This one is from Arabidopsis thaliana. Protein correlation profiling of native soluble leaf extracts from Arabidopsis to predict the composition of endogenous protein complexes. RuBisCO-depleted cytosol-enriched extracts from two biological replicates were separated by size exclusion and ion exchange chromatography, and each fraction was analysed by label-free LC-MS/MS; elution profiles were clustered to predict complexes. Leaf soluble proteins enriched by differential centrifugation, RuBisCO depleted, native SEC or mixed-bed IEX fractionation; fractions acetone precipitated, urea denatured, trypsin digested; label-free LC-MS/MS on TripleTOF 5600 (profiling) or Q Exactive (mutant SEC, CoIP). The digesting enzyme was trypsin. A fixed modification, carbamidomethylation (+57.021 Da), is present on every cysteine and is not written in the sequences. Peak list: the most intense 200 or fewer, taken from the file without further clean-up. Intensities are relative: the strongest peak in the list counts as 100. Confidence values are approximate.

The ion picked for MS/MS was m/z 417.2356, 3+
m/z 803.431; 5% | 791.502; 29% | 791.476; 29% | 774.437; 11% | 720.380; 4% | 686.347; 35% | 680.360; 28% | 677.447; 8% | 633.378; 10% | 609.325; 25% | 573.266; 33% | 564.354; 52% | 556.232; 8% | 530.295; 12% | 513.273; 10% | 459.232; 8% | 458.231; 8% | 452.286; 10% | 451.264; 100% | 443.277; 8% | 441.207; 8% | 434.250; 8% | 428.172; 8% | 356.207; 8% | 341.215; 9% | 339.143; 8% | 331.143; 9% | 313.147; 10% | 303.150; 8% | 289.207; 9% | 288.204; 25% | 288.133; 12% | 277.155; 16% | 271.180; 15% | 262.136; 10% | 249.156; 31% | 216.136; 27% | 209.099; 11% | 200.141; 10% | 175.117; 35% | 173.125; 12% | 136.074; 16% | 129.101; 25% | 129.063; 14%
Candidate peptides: {"GADSKNILYLR": "confident"}
Modifications: none; Theoretical neutral mass: 1248.6826 Da; Precursor mass error: +1.9 ppm; Share of listed intensity explained: 55%; Cleavages seen: 6 of 10; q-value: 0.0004; Observed mass: 1248.685 Da
Matched peaks: 136.07 = Y immonium, 175.12 = y1+, 216.14 = SK internal, 271.18 = y2-NH3+, 277.16 = LY internal, 288.20 = y2+, 289.21 = y2+ 13C, 441.21 = b5-H2O+, 451.26 = y3+, 556.23 = b6-NH3+, 564.35 = y4+, 573.27 = b6+, 677.45 = y5+, 686.35 = b7+, 774.44 = y6-NH3+, 791.48 = y6+